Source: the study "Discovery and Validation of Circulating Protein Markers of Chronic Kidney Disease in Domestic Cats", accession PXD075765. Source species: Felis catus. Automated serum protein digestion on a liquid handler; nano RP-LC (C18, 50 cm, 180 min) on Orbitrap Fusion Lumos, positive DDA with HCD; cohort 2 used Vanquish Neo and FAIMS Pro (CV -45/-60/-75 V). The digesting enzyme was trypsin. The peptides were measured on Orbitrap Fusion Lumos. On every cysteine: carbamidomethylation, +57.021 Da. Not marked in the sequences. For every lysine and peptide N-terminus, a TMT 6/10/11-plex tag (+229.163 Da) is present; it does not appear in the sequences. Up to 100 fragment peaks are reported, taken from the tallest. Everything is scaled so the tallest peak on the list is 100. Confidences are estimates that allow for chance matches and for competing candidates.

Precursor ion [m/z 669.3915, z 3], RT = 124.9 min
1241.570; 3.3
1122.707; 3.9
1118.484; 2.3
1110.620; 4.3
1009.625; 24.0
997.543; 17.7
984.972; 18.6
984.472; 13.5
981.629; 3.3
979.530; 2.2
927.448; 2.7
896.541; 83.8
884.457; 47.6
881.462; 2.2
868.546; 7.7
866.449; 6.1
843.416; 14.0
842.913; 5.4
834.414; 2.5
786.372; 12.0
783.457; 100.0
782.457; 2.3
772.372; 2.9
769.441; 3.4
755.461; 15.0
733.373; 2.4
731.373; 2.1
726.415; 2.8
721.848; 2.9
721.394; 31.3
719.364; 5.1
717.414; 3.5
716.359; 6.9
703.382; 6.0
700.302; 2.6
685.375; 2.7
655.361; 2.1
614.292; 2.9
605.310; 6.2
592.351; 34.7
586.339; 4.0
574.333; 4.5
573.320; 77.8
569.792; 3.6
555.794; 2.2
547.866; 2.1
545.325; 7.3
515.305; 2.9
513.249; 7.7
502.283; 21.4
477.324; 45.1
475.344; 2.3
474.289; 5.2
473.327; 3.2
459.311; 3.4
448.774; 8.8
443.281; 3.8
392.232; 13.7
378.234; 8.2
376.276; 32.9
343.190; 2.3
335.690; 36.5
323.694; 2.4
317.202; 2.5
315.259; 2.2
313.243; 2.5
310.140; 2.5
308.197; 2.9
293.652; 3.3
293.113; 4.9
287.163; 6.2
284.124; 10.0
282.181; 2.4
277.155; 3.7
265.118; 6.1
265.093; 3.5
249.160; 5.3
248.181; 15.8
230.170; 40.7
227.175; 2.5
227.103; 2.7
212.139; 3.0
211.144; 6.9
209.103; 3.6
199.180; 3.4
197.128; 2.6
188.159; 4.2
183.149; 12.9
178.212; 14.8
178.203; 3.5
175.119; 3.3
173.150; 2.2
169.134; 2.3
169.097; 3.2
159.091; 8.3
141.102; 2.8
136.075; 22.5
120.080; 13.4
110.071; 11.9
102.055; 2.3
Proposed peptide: SGQAPLLIIYEDTK [99%]
Chemical formula: C86[13C]8H154N18[15N]2O27
Theoretical neutral mass: 2005.1501 Da
Precursor error: +1.3 ppm
Matched intensity: 66%
Backbone bonds with an ion: 11 of 13
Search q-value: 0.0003
Stretches of unproven order: G2-Q3, P5-L6
What each peak is:
376.276	y1 +K
477.324	y2 +T
592.351	y3 +D
721.394	y4 +E
884.457	y5 +Y
997.543	y6 +I
1110.620	y7 +I
317.202	b1 +S
502.283	b3 +GQ
573.320	b4 +A
783.457	b6 +PL
896.541	b7 +L
1009.625	b8 +I
1122.707	b9 +I
459.311	y2-H2O
703.382	y4-H2O
866.449	y5-H2O
979.530	y6-H2O
474.289	a3
545.325	a4
755.461	a6
868.546	a7
981.629	a8
141.102	int AP-CO
169.097	int AP
183.149	int PL-CO
199.180	int LL-CO
211.144	int PL
227.175	int LL
249.160	int IY-CO
265.118	int YE-CO
277.155	int IY
282.181	int APL
293.113	int YE
102.055	immonium E
136.075	immonium Y
230.170	whole tag